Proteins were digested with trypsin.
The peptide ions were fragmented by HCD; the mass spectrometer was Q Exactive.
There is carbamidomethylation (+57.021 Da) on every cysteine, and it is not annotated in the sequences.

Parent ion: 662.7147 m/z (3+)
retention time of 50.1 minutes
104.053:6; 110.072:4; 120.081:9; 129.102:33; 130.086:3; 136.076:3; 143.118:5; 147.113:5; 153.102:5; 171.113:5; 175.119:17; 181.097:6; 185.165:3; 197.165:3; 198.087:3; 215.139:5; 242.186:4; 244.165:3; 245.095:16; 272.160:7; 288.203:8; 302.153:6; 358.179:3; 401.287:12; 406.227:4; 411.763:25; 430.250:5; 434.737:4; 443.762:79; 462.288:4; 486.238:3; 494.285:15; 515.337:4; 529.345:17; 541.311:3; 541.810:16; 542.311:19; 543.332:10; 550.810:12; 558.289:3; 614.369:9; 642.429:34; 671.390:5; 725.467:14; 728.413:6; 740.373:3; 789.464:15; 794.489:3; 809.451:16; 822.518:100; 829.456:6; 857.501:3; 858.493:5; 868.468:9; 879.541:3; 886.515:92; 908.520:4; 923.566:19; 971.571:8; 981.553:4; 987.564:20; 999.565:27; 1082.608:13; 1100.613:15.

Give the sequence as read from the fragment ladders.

A neutral mass of 1985.122 Da follows from the precursor at m/z 662.7147 with charge 3+.

y-ion ladder, read starting at the C-terminus, from H2O plus a proton (19.018):
y1 175.119: +156.101 = R
y2 288.203: +113.084 = L/I
y3 401.287: +113.084 = L/I
y4 529.345: +128.058 = Q
y5 642.429: +113.084 = L/I
y6 789.464: +147.035 = M(+15.99)
y7 886.515: +97.051 = P
y8 987.564: +101.049 = T
Whole peptide (MH+) minus the last y ion: 998.57 = unidentified residues

Stepping through the b ions from the N-terminus, beginning from a proton (1.007):
b2 242.186: +241.179 = a gap, perhaps K + L/I
b4 430.250: +188.064 = a gap, perhaps G + M, or S + T
b5 543.332: +113.082 = L/I
b6 614.369: +71.037 = A
b7 671.390: +57.021 = G
b8 728.413: +57.023 = G
b9 829.456: +101.043 = T
b11 999.565: +170.109 = a gap, perhaps A + V, or G + L/I
b12 1100.613: +101.048 = T

So far the sequence reads {241.179}{188.064}LAGGT{170.109}TPM(ox)LQLLR, with masses in place of the unread parts. L stands for leucine or isoleucine, which have the same mass.

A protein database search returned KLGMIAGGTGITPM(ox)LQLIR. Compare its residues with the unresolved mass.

The gap of 241.179 is KL, calculated 241.179.
The gap of 188.064 is GM, calculated 188.062.
The gap of 170.109 is GI, calculated 170.106.
Calculated mass 1985.117 Da; observed 1985.122 Da.

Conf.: near certain
Annotated peaks:
104.053  Imm-M
143.118  LG-CO internal
171.113  LG internal
175.119  y1
215.139  IT internal
242.186  b2
245.095  PM(ox) internal
272.160  TGI internal
288.203  y2
302.153  LGM internal
358.179  PM(ox)L internal
401.287  y3
406.227  b9-H2O^2
411.763  y7-CH4SO^2
430.250  b4
434.737  b10-H2O^2
443.762  y7^2
462.288  y8-CH4SO^2
486.238  PM(ox)LQ internal
494.285  y8^2
515.337  a5
529.345  y4
541.810  b12-H2O^2
542.311  y9-NH3^2
543.332  b5
550.810  b12^2
614.369  b6
642.429  y5
671.390  b7
725.467  y6-CH4SO
728.413  b8
789.464  y6
822.518  y7-CH4SO
829.456  b9
868.468  b10-H2O
886.515  y7
923.566  y8-CH4SO
971.571  a11
981.553  b11-H2O
987.564  y8
999.565  b11
1082.608  b12-H2O
1100.613  b12